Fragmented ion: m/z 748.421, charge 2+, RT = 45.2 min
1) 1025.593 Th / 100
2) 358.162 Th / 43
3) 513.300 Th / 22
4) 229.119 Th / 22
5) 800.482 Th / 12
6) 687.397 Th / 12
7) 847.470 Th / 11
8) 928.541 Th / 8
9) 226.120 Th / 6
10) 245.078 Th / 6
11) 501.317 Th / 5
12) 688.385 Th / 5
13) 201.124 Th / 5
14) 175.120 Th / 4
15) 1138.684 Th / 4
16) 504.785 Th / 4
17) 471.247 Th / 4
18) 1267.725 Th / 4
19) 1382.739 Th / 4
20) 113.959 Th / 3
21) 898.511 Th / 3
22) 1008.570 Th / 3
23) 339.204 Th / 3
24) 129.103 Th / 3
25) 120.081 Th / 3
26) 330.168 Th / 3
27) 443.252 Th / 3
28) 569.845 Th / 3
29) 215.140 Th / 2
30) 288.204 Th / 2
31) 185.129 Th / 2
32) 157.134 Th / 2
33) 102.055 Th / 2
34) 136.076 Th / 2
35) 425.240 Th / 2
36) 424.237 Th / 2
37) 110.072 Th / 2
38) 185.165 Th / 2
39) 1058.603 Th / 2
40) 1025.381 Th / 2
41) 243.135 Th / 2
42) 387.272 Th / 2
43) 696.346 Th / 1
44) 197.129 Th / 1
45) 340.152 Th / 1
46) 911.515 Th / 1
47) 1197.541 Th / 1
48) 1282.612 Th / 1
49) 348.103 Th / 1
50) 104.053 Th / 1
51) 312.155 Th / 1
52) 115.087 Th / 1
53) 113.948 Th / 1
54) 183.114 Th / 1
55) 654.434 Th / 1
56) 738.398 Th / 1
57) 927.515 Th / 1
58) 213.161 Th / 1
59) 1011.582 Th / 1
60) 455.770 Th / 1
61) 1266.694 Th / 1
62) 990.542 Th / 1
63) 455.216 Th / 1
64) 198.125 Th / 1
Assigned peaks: 175.120 (y1), 288.204 (y2), 387.272 (y3), 501.317 (y4), 687.397 (y5), 800.482 (y6), 928.541 (y7), 1025.593 (y8), 513.300 (y8^2), 1138.684 (y9), 569.845 (y9^2), 1267.725 (y10), 1382.739 (y11), 229.119 (b2), 358.162 (b3), 471.247 (b4), 911.515 (y7-NH3), 1008.570 (y8-NH3), 504.785 (y8-NH3^2), 340.152 (b3-H2O), 201.124 (a2), 330.168 (a3), 443.252 (a4), 185.165 (int VL-CO), 198.125 (int PQ-CO), 213.161 (int VL), 215.140 (int EL-CO), 226.120 (int PQ), 243.135 (int EL), 245.078 (int DE), 339.204 (int LPQ), 455.216 (int DELP), 738.398 (int PQLWNV), 102.055 (imm. E)
Likeliest peptide: IDELPQLWNVLR
Match confidence: 0.75
Alternatives: LDELPQLWNVLR (0.25)
Mass alone cannot separate the I and L versions.
Neutral mass: 1494.827 Da

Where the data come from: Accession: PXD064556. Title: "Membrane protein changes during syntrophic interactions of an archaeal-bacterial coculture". Organisms in this study: Nitratidesulfovibrio vulgaris str. Hildenborough and Methanococcus maripaludis S2. Sample conditions: material: whole cells; medium: CCMA medium, anaerobic, 37 °C; time: stationary phase. Peptides were produced with trypsin as the protease. Spectra from Orbitrap Exploris 480, fragmentation method HCD.